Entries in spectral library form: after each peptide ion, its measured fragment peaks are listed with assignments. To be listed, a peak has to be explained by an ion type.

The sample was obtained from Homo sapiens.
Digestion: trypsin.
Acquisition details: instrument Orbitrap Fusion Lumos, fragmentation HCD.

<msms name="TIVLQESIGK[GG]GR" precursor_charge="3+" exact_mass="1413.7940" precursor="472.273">
<mz>185.165 187.144 213.160 215.139 232.141 242.150 258.108 314.207 470.270 474.275 485.758 486.249 494.762 531.299 537.339 600.839 644.385 731.415 753.417 860.458 988.522</mz>
<intensity>0.24 1.00 0.10 0.36 0.08 0.05 0.10 0.08 0.05 0.12 0.27 0.14 0.13 0.58 0.07 0.29 0.12 0.23 0.05 0.16 0.12</intensity>
<annotation>"int. IV-CO" "a2" "int. IV" "b2" "y2" "int. LQ" "int. QE" "b3" "int. IGK[GG]G" "y3" "y8-H2O 2+" "y8-NH3 2+" "y8 2+" "y4" "b5-H2O" "y10 2+" "y5" "y6" "b7-H2O" "y7" "y8"</annotation>
</msms>
Posterior probability: 0.99